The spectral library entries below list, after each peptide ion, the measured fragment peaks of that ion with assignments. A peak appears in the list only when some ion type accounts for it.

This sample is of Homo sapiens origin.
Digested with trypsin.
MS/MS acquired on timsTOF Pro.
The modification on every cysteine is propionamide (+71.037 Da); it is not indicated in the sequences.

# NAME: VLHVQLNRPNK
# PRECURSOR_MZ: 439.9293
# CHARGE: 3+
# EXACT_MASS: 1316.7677
869.499 (100) (y7+)
369.211 (92) (y9+++)
553.320 (65) (y9++)
968.564 (50) (y8+)
484.782 (43) (y8++)
586.349 (33) (b10++)
497.290 (29) (y4-NH3+)
609.855 (28) (y10++)
577.349 (27) (b5+)
512.292 (27) (int. QLNR)
350.221 (23) (b3+)
544.801 (21) (y9-NH3++)
611.323 (20) (y5-NH3+)
514.311 (17) (y4+)
628.347 (16) (y5+)
724.404 (15) (y6-NH3+)
358.211 (15) (y3+)
332.211 (14) (b3-H2O+)
472.273 (14) (b8-NH3++)
340.201 (13) (y3-H2O+)
741.430 (12) (y6+)
Match probability: 99%

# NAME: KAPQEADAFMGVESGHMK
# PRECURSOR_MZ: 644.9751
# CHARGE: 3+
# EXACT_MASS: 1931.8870
844.397 (100) (y8+)
688.307 (67) (y6+)
811.395 (57) (b8+)
958.461 (48) (b9+)
559.267 (39) (y5+)
740.357 (38) (b7+)
975.435 (36) (y9+)
670.298 (32) (y6-H2O+)
406.198 (20) (b8++)
612.258 (17) (int. PQEADA)
541.224 (17) (int. PQEAD)
787.378 (15) (y7+)
1146.522 (15) (b11+)
867.384 (14) (y16++)
554.295 (11) (b5+)
288.135 (10) (int. MGV)
488.225 (8) (y9++)
793.384 (7) (b8-H2O+)
Match probability: 99%